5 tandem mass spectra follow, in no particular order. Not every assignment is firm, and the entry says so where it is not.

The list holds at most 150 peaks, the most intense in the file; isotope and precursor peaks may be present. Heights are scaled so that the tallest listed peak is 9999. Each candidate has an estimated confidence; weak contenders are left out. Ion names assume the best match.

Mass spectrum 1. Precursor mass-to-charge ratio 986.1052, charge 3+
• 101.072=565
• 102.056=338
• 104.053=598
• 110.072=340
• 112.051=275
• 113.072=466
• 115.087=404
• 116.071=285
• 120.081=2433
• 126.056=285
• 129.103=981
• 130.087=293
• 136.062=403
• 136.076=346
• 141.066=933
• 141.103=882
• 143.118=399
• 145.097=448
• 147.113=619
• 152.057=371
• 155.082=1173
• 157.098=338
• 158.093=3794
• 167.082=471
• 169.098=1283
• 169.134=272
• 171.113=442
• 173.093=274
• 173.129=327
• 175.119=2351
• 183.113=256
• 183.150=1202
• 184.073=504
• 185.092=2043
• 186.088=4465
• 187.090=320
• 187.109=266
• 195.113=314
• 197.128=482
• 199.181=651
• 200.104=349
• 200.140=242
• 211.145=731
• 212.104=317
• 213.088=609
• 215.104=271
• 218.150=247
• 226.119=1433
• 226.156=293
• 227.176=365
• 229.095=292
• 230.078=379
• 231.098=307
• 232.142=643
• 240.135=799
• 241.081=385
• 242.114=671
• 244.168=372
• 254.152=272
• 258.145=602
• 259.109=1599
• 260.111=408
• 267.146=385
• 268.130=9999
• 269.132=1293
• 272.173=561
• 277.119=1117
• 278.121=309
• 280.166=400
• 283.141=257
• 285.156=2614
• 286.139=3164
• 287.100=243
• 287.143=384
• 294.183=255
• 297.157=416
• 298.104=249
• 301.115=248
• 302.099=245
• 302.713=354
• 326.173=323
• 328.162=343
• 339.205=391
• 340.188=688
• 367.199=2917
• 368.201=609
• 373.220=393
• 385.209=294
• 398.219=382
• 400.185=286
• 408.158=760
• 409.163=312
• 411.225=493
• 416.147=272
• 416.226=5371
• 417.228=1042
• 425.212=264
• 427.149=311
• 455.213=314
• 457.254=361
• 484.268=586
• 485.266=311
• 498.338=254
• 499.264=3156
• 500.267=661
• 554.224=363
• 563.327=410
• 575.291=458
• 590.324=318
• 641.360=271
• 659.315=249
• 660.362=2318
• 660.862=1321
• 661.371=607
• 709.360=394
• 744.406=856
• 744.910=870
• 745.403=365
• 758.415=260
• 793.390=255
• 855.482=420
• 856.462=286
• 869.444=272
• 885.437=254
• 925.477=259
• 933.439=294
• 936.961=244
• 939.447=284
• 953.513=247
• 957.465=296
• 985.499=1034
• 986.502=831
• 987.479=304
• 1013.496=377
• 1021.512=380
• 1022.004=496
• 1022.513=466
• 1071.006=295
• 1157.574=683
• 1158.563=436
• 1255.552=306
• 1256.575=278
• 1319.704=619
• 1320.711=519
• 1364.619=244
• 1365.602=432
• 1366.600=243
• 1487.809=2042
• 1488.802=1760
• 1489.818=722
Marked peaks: 175.12 (y1+ +R), 232.14 (y2+ +G), 416.23 (y4+ +PS), 1255.55 (y13+), 186.09 (b2+ +NA), 285.16 (b3+ +V), 400.19 (b4+ +D), 398.22 (y4-H2O+), 200.10 (y4-NH3++), 499.26 (y5-H3PO4+), 1157.57 (y13-H3PO4+), 1021.51 (y21-H3PO4++), 267.15 (b3-H2O+), 268.13 (b3-NH3+), 554.22 (b6-NH3+), 158.09 (a2+), 129.10 (internal VG-CO), 143.12 (internal AV-CO), 157.10 (internal VG), 167.08 (internal PS-H2O), 171.11 (internal AV), 183.15 (internal PI-CO), 185.09 (internal PS), 187.11 (internal VD-CO), 211.15 (internal PI), 213.09 (internal DP), 215.10 (internal VD), 229.10 (internal NN), 230.08 (internal DN), 242.11 (internal PSG), 286.14 (internal AVD), 287.10 (internal DNG), 301.12 (internal NGE), 302.10 (internal GED), 326.17 (internal DPI), 328.16 (internal NNV), 340.19 (internal PIE), 411.23 (internal PIEA), 455.21 (internal EDPI), 102.06 (immonium E), 120.08 (immonium F), 187.09 (b2+ isotope), 269.13 (b3-NH3+ isotope), 287.14 (internal AVD isotope), 417.23 (y4+ isotope), 500.27 (y5-H3PO4+ isotope)
First choice: NAVDNGEDPIEAFNNVGSGSGANKT(ph)PSGR selected as M+2
Chance of being right: 85%
Also possible: none of these - 15%
Molecular formula: C117H185N38O50P; From protein: Polarity defective-2 (pod-2, V5ILT6); Position in protein: 147-175; Observed mass: 2955.294 Da (M+2 peak)

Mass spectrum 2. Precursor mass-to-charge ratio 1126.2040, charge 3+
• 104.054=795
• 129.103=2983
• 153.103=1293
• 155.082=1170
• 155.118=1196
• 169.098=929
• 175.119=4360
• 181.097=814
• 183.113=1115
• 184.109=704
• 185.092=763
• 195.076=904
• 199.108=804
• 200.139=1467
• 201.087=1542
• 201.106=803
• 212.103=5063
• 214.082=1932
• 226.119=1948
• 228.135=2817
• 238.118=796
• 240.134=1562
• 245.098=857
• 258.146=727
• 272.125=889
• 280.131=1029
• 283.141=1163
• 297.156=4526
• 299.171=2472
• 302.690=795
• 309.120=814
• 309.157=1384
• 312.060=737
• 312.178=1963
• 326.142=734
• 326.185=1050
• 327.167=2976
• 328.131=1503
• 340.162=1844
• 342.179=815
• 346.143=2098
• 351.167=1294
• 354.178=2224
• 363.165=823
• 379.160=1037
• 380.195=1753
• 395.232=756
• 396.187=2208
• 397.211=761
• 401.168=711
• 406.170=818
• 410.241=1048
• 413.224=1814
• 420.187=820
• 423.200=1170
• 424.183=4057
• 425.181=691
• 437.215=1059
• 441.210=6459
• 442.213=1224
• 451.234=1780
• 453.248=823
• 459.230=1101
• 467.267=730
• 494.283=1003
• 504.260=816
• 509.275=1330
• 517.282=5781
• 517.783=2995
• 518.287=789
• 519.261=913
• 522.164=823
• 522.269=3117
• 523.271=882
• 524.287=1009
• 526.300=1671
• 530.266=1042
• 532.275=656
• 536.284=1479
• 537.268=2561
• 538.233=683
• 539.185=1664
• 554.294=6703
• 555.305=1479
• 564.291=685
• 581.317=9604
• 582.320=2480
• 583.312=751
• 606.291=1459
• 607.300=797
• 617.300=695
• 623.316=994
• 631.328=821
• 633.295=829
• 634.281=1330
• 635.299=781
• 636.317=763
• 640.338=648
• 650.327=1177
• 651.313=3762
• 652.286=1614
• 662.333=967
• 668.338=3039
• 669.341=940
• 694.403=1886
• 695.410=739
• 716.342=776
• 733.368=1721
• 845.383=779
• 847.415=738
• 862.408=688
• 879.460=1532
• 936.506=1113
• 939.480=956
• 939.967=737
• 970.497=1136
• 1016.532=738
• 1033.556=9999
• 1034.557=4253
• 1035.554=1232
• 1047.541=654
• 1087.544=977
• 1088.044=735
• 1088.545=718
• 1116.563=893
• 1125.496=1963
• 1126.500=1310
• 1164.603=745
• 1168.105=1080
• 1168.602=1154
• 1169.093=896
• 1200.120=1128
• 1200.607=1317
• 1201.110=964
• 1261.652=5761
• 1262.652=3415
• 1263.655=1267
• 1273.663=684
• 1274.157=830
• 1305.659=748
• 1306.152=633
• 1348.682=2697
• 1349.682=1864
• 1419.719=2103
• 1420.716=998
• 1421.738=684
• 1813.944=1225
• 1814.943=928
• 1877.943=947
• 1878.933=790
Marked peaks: 175.12 (y1+ +R), 312.18 (y2+ +H), 413.22 (y3+ +T), 581.32 (y5+ +PA), 694.40 (y6+ +L), 936.51 (y9+ +GGQ), 1033.56 (y10+ +P), 517.28 (y10++), 1164.60 (y11+ +M), 1261.65 (y12+ +P), 631.33 (y12++), 1348.68 (y13+ +S), 1419.72 (y14+ +A), 1877.94 (y18+), 939.48 (y18++), 1087.54 (y22++), 1305.66 (y27++), 312.06 (b3+ +S(ph)GS), 539.19 (b5+ +LN), 564.29 (y5-NH3+), 1016.53 (y10-NH3+), 1813.94 (y18-CH4SO+), 214.08 (b3-H3PO4+), 327.17 (b4-H3PO4+), 441.21 (b5-H3PO4+), 522.16 (b5-NH3+), 554.29 (b6-H3PO4+), 668.34 (b7-H3PO4+), 155.08 (internal GP), 169.10 (internal PA), 181.10 (internal PT-H2O), 184.11 (internal NP-CO), 185.09 (internal SP), 199.11 (internal PT), 200.14 (internal LN-CO), 212.10 (internal NP), 226.12 (internal PAG), 228.14 (internal LN), 240.13 (internal AAP), 258.15 (internal GSL), 283.14 (internal NPA), 297.16 (internal PGAA), 299.17 (internal GQL), 309.16 (internal PNP), 328.13 (internal PTM(ox)-H2O), 340.16 (internal NPAG), 342.18 (internal NIN), 346.14 (internal PTM(ox)), 380.20 (internal PNPA), 410.24 (internal QLPA), 423.20 (internal NPNP), 437.22 (internal PNPAG), 451.23 (internal PAGPGA), 453.25 (internal PGGQL), 459.23 (internal PTM(ox)I), 530.27 (internal PTM(ox)IA), 617.30 (internal PTM(ox)IAS), 104.05 (immonium M), 442.21 (b5-H3PO4+ isotope), 517.78 (y10++ isotope), 518.29 (y10++ 2nd isotope), 582.32 (y5+ isotope), 669.34 (b7-H3PO4+ isotope), 695.41 (y6+ isotope), 1034.56 (y10+ isotope), 1035.55 (y10+ 2nd isotope), 1088.04 (y22++ isotope), 1088.55 (y22++ 2nd isotope), 1262.65 (y12+ isotope), 1263.66 (y12+ 2nd isotope), 1306.15 (y27++ isotope), 1349.68 (y13+ isotope), 1420.72 (y14+ isotope), 1814.94 (y18-CH4SO+ isotope), 1878.93 (y18+ isotope)
First choice: S(ph)GSLNINPNPAGPGAAPTM(ox)IASPMPGGQLPATHR selected as M+1
Chance of being right: 55%
Also possible: SGS(ph)LNINPNPAGPGAAPTM(ox)IASPMPGGQLPATHR selected as M+1 - 40%
The fragments leave the site open.
From protein: Spindle poison sensitivity protein Scp3 (NCU05007, Q7RWD0); Position in protein: 19-52; Observed mass: 3375.590 Da (M+1 peak)

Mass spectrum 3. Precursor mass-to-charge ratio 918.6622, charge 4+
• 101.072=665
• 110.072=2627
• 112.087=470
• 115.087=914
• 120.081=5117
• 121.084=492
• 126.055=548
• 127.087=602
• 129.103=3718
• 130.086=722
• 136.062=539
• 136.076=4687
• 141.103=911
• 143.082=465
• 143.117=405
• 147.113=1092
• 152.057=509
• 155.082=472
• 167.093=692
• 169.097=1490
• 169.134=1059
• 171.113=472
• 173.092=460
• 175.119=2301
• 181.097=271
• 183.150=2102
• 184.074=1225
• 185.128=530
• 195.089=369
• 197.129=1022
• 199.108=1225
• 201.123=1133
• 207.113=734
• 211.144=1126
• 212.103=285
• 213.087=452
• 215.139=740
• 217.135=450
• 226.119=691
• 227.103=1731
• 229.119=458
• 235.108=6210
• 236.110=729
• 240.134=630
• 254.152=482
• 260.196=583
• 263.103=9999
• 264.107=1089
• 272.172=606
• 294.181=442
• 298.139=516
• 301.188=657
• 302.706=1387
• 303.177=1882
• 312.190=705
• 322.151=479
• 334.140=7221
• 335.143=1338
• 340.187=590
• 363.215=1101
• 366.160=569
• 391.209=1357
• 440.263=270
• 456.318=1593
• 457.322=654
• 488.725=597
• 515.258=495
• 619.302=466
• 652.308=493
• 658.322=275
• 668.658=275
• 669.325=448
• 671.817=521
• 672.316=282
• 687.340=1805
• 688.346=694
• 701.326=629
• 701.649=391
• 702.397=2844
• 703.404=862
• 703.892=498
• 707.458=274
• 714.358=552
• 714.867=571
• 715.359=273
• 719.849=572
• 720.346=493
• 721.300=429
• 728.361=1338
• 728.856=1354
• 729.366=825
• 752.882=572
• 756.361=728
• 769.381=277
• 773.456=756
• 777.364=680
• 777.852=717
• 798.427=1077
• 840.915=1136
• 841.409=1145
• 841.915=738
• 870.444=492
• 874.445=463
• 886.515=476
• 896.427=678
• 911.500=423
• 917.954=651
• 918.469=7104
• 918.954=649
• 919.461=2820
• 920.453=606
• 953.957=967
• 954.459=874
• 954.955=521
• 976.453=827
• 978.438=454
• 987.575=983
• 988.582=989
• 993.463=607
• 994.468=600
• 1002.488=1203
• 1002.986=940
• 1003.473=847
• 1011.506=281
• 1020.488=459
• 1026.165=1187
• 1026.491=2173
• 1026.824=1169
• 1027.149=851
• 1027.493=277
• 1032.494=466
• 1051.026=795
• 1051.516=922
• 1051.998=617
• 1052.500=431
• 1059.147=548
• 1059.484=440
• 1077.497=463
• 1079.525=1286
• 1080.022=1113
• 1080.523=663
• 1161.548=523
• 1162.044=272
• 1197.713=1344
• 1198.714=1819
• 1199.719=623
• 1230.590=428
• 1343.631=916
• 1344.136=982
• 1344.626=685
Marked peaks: 175.12 (y1+ +R), 303.18 (y2+ +Q), 687.34 (y6+), 1020.49 (y9+ +MTT), 1077.50 (y10+ +G), 701.33 (y19+++), 263.10 (b2+ +DF), 334.14 (b3+ +A), 669.33 (y6-H2O+), 840.92 (y16-H3PO4++), 953.96 (y18-H3PO4++), 1002.49 (y19-H3PO4++), 1051.03 (y20-H3PO4++), 1079.53 (y21-H3PO4++), 1343.63 (y25-H3PO4++), 235.11 (a2+), 127.09 (internal GP-CO), 141.10 (internal PA-CO), 155.08 (internal GP), 167.09 (internal GH-CO), 169.10 (internal PA), 169.13 (internal PV-CO), 171.11 (internal TP-CO), 181.10 (internal TP-H2O), 195.09 (internal GH), 197.13 (internal PV), 199.11 (internal TP), 227.10 (internal PE), 254.15 (internal PVG), 366.16 (internal HPM), 391.21 (internal PVGH), 619.30 (internal PVGHPM), 101.07 (immonium Q), 110.07 (immonium H), 112.09 (immonium R-NH3), 120.08 (immonium F), 136.08 (immonium Y), 121.08 (immonium F isotope), 236.11 (a2+ isotope), 264.11 (b2+ isotope), 335.14 (b3+ isotope), 688.35 (y6+ isotope), 841.41 (y16-H3PO4++ isotope), 841.92 (y16-H3PO4++ 2nd isotope), 954.46 (y18-H3PO4++ isotope), 954.96 (y18-H3PO4++ 2nd isotope), 1002.99 (y19-H3PO4++ isotope), 1080.02 (y21-H3PO4++ isotope), 1080.52 (y21-H3PO4++ 2nd isotope), 1344.14 (y25-H3PO4++ isotope), 1344.63 (y25-H3PO4++ 2nd isotope)
First choice: DFAYPVGHPMHYGPPPEPS(ph)RPPSGMTTPASEQR selected as M+1
Chance of being right: 40%
Also possible: DFAYPVGHPMHYGPPPEPSRPPS(ph)GMTTPASEQR selected as M+1 - 25%; DFAYPVGHPMHYGPPPEPSRPPSGMTT(ph)PASEQR selected as M+1 - 20%; DFAYPVGHPMHYGPPPEPSRPPSGMT(ph)TPASEQR selected as M+1 - 5%; none of these - 10%
The fragments leave the site open.
From protein: SH3 domain-containing protein (NCU03113, Q7SFY1); Position in protein: 91-123; Observed mass: 3670.620 Da (M+1 peak)

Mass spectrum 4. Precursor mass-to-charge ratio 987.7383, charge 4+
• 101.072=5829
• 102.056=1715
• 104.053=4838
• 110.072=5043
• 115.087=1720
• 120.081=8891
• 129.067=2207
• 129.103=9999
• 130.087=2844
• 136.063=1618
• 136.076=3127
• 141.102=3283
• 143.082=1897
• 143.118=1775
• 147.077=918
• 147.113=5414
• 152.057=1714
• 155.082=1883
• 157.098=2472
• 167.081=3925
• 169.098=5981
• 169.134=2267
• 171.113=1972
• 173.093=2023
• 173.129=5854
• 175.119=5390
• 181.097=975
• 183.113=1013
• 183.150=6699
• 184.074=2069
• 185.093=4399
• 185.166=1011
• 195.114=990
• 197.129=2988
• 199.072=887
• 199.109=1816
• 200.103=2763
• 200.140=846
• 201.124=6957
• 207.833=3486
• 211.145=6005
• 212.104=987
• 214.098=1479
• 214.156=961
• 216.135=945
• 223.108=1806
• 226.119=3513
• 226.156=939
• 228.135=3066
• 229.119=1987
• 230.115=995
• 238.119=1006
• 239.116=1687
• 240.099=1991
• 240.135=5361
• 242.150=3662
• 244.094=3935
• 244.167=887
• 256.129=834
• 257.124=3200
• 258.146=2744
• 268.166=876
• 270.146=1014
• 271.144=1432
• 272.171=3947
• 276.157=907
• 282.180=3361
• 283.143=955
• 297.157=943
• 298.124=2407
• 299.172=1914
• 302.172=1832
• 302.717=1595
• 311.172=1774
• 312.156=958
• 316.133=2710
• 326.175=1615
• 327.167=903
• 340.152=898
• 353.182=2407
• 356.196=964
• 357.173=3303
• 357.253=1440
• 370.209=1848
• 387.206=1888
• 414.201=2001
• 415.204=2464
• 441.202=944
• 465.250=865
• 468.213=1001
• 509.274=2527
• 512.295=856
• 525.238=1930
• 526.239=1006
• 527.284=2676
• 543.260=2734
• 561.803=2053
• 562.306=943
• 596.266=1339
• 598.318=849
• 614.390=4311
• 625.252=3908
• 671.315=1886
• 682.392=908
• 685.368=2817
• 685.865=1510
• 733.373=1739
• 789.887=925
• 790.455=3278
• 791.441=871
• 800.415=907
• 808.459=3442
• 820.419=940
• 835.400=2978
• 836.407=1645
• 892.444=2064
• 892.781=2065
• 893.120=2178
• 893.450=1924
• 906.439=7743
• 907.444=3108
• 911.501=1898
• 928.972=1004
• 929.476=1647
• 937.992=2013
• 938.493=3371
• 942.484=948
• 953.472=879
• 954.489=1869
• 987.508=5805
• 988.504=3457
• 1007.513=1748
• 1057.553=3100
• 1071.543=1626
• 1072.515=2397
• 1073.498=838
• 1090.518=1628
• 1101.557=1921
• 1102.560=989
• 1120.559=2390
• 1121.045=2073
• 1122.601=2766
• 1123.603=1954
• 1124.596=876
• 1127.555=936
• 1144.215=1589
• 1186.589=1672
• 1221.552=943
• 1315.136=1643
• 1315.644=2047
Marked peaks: 147.11 (y1+ +K), 276.16 (y2+ +E), 614.39 (y5+ +PLK), 268.17 (y7+++ +TS), 1007.51 (y19++), 216.14 (b2+ +KS), 625.25 (b5+ +S(ph)LE), 835.40 (b7+ +PL), 906.44 (b8+ +A), 1090.52 (b10+ +PS), 1221.55 (b11+ +M), 129.10 (y1-H2O+), 130.09 (y1-NH3+), 258.15 (y2-H2O+), 1120.56 (y21-NH3++), 199.11 (b2-NH3+), 143.08 (b3-H3PO4++), 240.10 (b4-NH3++), 527.28 (b5-H3PO4+), 808.46 (b8-H3PO4+), 1072.52 (b10-H2O+), 1073.50 (b10-NH3+), 101.07 (immonium Q), 102.06 (immonium E), 104.05 (immonium M), 836.41 (b7+ isotope), 907.44 (b8+ isotope)
First choice: KSS(ph)LEPLAPSMVQQLQDLQGLS(ph)LSSTSSATSPLKEK selected as M+2
Chance of being right: 10%
Also possible: KSS(ph)LEPLAPSMVQQLQDLQGLSLSSTSSATS(ph)PLKEK selected as M+2 - 10%; KSS(ph)LEPLAPSMVQQLQDLQGLSLS(ph)STSSATSPLKEK selected as M+2 - 5%; KSS(ph)LEPLAPSMVQQLQDLQGLSLSS(ph)TSSATSPLKEK selected as M+2 - 5%; none of these - 70%
The fragments leave the site open.
Observed mass: 3946.924 Da (M+2 peak)

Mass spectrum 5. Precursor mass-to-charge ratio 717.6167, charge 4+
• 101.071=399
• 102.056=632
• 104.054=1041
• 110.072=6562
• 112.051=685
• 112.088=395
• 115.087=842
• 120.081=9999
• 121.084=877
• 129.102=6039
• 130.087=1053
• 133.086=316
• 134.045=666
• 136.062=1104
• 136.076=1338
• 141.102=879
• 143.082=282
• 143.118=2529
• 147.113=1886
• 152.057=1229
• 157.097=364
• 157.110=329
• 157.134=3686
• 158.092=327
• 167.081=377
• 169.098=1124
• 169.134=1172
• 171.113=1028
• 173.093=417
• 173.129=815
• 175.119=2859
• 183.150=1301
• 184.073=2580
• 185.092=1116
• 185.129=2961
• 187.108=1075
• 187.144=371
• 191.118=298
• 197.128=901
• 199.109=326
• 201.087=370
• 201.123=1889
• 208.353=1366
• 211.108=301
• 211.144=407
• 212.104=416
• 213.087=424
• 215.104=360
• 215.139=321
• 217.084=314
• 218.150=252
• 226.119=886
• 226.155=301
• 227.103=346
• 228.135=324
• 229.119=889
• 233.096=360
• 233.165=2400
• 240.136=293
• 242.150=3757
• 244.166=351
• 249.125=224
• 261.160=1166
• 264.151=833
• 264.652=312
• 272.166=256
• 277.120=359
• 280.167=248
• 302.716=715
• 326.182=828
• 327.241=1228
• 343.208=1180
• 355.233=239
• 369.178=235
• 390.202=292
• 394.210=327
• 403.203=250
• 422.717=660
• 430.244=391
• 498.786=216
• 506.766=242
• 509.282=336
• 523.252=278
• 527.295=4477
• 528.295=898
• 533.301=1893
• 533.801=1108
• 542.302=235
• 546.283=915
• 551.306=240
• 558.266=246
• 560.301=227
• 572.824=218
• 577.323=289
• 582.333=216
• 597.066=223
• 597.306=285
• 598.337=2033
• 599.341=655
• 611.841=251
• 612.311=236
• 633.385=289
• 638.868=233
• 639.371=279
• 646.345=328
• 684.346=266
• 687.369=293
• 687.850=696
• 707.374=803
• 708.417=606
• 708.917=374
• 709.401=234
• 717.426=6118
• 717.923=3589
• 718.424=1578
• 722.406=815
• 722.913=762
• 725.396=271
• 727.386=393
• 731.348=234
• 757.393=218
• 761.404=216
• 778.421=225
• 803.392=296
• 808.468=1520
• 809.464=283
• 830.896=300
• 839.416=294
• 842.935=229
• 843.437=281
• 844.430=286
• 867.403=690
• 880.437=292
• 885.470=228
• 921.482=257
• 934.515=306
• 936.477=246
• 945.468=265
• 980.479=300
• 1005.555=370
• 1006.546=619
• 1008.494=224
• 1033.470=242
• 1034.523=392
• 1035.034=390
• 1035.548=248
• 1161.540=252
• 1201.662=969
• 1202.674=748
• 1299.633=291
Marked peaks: 175.12 (y1+ +R), 343.21 (y3+ +PA), 430.24 (y4+ +S), 527.30 (y5+ +P), 264.15 (y5++), 598.34 (y6+ +A), 808.47 (y8+ +PI), 185.13 (b2+ +LA), 242.15 (b3+ +G), 355.23 (b4+ +I), 157.11 (y1-H2O+), 158.09 (y1-NH3+), 326.18 (y3-NH3+), 509.28 (y5-H2O+), 934.52 (y10-H3PO4+), 1005.56 (y11-H3PO4+), 1201.66 (y13-H3PO4+), 157.13 (a2+), 327.24 (a4+), 228.14 (internal LGG), 403.20 (internal GIMT), 104.05 (immonium M), 110.07 (immonium H), 112.09 (immonium R-NH3), 264.65 (y5++ isotope), 528.30 (y5+ isotope), 599.34 (y6+ isotope), 809.46 (y8+ isotope), 1202.67 (y13-H3PO4+ isotope)
First choice: LAGIMTLGGLHNNHHPVAGS(ph)PIAPSPAR selected as M+2
Chance of being right: 85%
Also possible: none of these - 15%
Molecular formula: C122H198N39O37PS; From protein: Telomeric repeat binding factor 1 (NCU03416, Q1K5E8); Position in protein: 823-850; Observed mass: 2866.438 Da (M+2 peak)

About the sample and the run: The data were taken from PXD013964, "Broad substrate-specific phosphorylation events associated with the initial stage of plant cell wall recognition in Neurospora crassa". The sample under study is from Neurospora crassa. Digestion: trypsin. Data acquired on Q Exactive.